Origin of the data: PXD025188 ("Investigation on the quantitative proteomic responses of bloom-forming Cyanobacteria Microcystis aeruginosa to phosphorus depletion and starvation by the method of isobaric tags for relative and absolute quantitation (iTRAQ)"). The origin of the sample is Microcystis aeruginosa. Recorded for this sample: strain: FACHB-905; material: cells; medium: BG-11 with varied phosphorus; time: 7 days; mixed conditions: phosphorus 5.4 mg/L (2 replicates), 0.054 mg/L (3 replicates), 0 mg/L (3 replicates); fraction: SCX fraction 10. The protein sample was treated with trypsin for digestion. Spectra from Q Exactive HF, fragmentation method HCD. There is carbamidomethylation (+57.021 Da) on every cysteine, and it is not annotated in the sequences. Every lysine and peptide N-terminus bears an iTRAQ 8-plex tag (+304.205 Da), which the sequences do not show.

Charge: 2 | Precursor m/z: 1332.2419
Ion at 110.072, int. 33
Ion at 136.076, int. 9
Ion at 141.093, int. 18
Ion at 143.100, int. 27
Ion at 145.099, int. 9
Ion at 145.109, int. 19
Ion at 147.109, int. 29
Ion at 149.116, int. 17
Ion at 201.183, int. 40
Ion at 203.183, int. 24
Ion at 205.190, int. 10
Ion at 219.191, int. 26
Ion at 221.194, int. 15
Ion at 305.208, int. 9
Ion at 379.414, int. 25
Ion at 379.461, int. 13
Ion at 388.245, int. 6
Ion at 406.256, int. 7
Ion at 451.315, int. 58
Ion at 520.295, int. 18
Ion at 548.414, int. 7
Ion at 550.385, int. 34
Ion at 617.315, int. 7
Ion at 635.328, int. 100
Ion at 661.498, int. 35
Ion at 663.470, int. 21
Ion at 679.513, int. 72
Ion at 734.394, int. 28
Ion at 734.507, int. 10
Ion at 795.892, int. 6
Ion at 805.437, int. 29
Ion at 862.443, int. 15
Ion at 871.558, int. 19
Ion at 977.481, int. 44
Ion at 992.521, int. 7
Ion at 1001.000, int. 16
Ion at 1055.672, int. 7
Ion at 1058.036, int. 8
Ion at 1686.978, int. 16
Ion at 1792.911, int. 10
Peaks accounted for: y1 = 451.315, y2 = 550.385, y3 = 663.470, y4 = 734.507, y5 = 871.558, y7 = 1055.672, y14 = 1686.978, b1 = 406.256, b2 = 520.295, b3 = 635.328, b4 = 734.394, b5 = 805.437, b6 = 862.443, b7 = 977.481, b16 = 1792.911, b18²⁺ = 1001.000, b3-H2O = 617.315, imm. H = 110.072, cleaved tag = 305.208
Suggested sequence: TNDVAGDGTTTATVLAHAIVK
Confidence: 99%
Other contenders: none
Chemical formula: C101[13C]14H195N31[15N]2O38
Calculated mass: 2662.4751 Da
Error: -2.2 ppm
Explained intensity: 53%
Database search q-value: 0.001
From protein: Chaperonin GroEL (groEL1, B0JUI2)
Protein's organism: Microcystis aeruginosa
Precursor neutral mass: 2662.469 Da
Order not shown by the fragments: G8-V14, L15-A16